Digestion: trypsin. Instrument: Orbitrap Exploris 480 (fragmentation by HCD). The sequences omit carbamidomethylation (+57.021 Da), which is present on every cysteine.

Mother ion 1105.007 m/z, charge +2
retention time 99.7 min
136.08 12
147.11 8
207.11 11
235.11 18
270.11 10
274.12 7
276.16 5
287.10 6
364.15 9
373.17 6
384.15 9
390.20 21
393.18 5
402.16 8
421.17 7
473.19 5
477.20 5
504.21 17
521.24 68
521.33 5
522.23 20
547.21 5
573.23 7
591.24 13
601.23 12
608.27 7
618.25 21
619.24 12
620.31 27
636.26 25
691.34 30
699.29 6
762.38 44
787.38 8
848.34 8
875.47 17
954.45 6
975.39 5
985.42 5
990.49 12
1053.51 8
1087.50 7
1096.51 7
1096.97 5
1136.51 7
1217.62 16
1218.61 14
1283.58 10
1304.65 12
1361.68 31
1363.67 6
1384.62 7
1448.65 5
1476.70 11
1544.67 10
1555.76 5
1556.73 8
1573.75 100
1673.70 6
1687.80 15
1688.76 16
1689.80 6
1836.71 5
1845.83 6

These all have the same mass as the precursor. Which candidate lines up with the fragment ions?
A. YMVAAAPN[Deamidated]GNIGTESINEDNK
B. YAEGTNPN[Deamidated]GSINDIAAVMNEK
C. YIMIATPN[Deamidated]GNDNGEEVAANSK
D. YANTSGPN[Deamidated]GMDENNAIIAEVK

Choose B, YAEGTNPN[Deamidated]GSINDIAAVMNEK.

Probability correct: 99%
Peak labels: 136.08 immonium Y | 147.11 y1 | 207.11 a2 | 235.11 b2 | 270.11 int PN[Deamidated]G | 276.16 y2 | 364.15 b3 | 373.17 y3-17 | 384.15 int NPN[Deamidated]G | 390.20 y3 | 393.18 a4 | 402.16 int EGTN | 421.17 b4 | 504.21 b5-18 | 521.24 y4 | 608.27 a6 | 618.25 b6-18 | 619.24 b6-17 | 620.31 y5 | 636.26 b6 | 691.34 y6 | 762.38 y7 | 787.38 y15(2+) | 848.34 b8 | 875.47 y8 | 990.49 y9 | 1087.50 y10-17 | 1096.51 parent-17(2+) | 1217.62 y11 | 1304.65 y12 | 1361.68 y13 | 1476.70 y14 | 1556.73 y15-17 | 1573.75 y15 | 1687.80 y16 | 1688.76 b17